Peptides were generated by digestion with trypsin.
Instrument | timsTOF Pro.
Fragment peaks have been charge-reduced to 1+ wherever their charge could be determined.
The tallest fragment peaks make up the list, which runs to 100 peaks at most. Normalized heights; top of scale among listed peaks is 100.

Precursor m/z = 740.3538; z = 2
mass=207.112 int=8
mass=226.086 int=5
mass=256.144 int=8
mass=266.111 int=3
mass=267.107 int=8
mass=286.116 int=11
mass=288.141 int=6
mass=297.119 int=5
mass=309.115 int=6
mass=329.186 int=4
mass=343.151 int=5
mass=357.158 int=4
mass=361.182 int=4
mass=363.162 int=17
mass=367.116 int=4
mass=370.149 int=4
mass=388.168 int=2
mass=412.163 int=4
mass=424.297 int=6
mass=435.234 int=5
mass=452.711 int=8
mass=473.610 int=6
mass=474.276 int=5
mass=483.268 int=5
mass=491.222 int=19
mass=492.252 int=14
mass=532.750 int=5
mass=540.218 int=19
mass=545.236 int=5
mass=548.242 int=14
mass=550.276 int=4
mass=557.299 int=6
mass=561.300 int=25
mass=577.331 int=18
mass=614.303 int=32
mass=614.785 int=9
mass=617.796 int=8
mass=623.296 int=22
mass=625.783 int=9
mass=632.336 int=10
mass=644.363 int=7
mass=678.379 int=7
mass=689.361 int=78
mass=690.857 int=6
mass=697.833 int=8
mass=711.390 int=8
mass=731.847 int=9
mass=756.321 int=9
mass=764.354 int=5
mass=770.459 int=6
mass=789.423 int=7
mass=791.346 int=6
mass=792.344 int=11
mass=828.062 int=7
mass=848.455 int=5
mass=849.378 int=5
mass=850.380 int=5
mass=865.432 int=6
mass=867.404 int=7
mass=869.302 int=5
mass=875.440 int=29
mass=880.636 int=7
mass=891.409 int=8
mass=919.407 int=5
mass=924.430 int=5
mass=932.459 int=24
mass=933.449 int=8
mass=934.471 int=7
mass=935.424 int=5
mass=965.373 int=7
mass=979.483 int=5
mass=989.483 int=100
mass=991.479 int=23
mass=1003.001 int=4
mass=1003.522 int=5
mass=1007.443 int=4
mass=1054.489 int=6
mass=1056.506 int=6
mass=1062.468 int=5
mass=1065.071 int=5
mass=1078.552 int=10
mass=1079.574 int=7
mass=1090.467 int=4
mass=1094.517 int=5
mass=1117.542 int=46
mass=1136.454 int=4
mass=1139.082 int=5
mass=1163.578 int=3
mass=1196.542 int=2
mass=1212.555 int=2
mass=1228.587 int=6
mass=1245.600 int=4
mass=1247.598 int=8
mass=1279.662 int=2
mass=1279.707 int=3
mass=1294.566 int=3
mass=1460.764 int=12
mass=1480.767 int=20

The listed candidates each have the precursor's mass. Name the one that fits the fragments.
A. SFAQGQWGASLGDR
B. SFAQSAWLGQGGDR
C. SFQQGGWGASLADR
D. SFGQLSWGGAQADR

C - SFQQGGWGASLADR. Matched b and y ions: 4 for A, 2 for B, 16 for C and 4 for D.

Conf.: very strong
Fragment matches:
989.48,y10
689.36,y7
1117.54,y11
614.30,y12-H2O++
875.44,y8
561.30,y5
932.46,y9
623.30,y12++
491.22,b4
363.16,b3
548.24,b5
632.34,y6
731.85,precursor-NH3++
614.79,y12-NH3++
207.11,a2
891.41,a9
791.35,b7
1228.59,y12-NH3
919.41,b9
474.28,y4
361.18,y3
550.28,y11-H2O++
1245.60,y12